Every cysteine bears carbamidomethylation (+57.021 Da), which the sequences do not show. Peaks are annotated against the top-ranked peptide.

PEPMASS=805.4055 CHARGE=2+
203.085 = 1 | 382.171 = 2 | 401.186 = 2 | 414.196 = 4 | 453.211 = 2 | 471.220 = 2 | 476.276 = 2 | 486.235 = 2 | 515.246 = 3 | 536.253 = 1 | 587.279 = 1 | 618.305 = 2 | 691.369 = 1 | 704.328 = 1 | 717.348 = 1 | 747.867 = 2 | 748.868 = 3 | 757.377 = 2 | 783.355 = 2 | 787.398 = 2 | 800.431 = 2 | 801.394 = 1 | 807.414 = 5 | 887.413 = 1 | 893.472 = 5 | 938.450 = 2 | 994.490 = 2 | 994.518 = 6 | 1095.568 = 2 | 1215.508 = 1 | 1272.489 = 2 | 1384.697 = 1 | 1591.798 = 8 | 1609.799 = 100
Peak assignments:
* 414.196 = b5
* 476.276 = y4
* 515.246 = b6
* 691.369 = y7
* 717.348 = b8
* 747.867 = y16-H2O^2
* 893.472 = y9
* 994.518 = y10
* 1095.568 = y11
* 1384.697 = y14
* 1609.799 = p
Proposed peptides:
1. PAGSTTTTTTASGTTVR [highly likely, 90%]
Modifications: none
Calculated monoisotopic mass: 1608.7955 Da
Matched intensity: 72%
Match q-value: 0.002
Precursor neutral mass: 1608.796 Da

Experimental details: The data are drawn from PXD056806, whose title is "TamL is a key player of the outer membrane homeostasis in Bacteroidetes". Sample: Flavobacterium johnsoniae. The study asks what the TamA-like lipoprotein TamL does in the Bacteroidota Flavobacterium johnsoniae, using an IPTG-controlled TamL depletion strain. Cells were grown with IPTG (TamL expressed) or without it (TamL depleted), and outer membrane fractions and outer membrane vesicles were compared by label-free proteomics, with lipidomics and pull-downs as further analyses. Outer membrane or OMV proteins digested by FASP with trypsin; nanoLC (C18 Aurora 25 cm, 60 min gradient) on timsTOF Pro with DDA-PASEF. Recorded for this sample: medium: CYE medium. Proteins were cut into peptides with trypsin. Measured on timsTOF Pro.